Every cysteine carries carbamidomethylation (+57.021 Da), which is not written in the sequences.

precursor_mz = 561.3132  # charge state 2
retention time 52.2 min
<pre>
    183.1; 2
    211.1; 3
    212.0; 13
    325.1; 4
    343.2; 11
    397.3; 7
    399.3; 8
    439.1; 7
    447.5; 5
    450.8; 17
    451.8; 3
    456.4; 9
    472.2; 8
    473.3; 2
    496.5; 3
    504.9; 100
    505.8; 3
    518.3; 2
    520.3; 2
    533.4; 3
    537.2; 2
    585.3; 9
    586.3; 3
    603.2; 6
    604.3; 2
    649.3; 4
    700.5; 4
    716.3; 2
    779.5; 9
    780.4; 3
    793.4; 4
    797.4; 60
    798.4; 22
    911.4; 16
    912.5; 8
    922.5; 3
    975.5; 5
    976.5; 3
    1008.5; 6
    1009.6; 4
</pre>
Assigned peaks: y3 +PVK 343.2 | y4 +E 472.2 | y5 +L 585.3 | y6 +D 700.5 | y7 +P 797.4 | y7++ 399.3 | y8 +N 911.4 | y8++ 456.4 | y9 +P 1008.5 | y9++ 504.9 | b2 +IP 211.1 | b5 +NPD 537.2 | b9 975.5 | b5-NH3 520.3 | a2 183.1 | b7 or y7-H2O 779.5 | y4 isotope 473.3 | y5 isotope 586.3 | y7 isotope 798.4 | y8 isotope 912.5 | b9 isotope 976.5 | y9 isotope 1009.6
Interpretation: IPNPDLEPVK, secure, 99%
Modifications: none
Theoretical neutral mass: 1120.6128 Da
Error: -0.9 ppm
Matched intensity: 77%
Bonds covered: 8 of 9
Protein: Phenylalanine--tRNA ligase beta subunit (pheT, Q601U6)
Location: 470-479
Neutral mass: 1120.612 Da

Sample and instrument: Species in the dataset: Mesomycoplasma hyopneumoniae 232 and Mycoplasma feriruminatoris. Sample conditions: strain: 232; material: cells; medium: Hayflick medium without glucose with 0.5% sodium pyruvate; time: 48 h growth. Digestion: trypsin. The instrument was LTQ Orbitrap Velos, and the fragmentation method was CID. Expect fragment mass errors of up to 0.5 m/z.